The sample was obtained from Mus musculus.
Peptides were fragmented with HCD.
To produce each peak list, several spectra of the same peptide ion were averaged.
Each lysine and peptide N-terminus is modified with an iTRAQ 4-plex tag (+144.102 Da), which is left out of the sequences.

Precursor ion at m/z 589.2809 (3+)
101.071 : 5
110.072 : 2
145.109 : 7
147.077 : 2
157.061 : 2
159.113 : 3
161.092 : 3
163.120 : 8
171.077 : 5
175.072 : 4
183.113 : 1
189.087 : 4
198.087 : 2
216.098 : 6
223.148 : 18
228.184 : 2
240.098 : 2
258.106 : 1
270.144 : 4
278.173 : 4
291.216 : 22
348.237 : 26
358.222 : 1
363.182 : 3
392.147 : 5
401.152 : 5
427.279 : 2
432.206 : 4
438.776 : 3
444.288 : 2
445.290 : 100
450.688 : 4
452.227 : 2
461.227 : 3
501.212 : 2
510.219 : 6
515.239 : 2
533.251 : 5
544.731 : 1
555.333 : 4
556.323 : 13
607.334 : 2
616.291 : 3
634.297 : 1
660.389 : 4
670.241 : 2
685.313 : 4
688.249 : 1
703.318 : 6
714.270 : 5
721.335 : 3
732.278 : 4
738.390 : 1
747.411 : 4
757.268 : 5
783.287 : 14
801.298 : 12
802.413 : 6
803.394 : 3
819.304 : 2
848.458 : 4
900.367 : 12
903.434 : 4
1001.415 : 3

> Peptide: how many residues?
14 residues long.

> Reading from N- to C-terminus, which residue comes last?
Lysine (K)

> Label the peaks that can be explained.
| m/z | ion |
|---|---|
| 101.071 | Q immonium |
| 145.109 | cleaved tag |
| 147.077 | SS-CO internal |
| 157.061 | SS-H2O internal |
| 161.092 | TS-CO internal |
| 171.077 | TS-H2O internal |
| 175.072 | SS internal |
| 189.087 | TS internal |
| 198.087 | SQ-H2O internal |
| 216.098 | SQ internal |
| 223.148 | y3 2+ |
| 291.216 | y1 |
| 348.237 | y2 |
| 363.182 | b2 |
| 427.279 | y3-H2O |
| 432.206 | b3-H3PO4 |
| 445.290 | y3 |
| 533.251 | b4-H3PO4 |
| 555.333 | y4-H2O |
| 556.323 | y4-NH3 |
| 634.297 | b5-H3PO4 |
| 714.270 | b5-H2O |
| 721.335 | b6-H3PO4 |
| 732.278 | b5 |
| 747.411 | y6 |
| 801.298 | b6-H2O |
| 819.304 | b6 |
| 848.458 | y7 |
| 900.367 | b7-H2O |
| 1001.415 | b8-H2O |

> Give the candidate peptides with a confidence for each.
AM(ox)S(ph)TTSVTSSQPGK
Estimated probability: 0.90
Alternatives: AM(ox)ST(ph)TSVTSSQPGK, probability 0.05

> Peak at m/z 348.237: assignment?
For m/z 348.237, the assignment is y2: the last 2 residues (GK), charge 1+.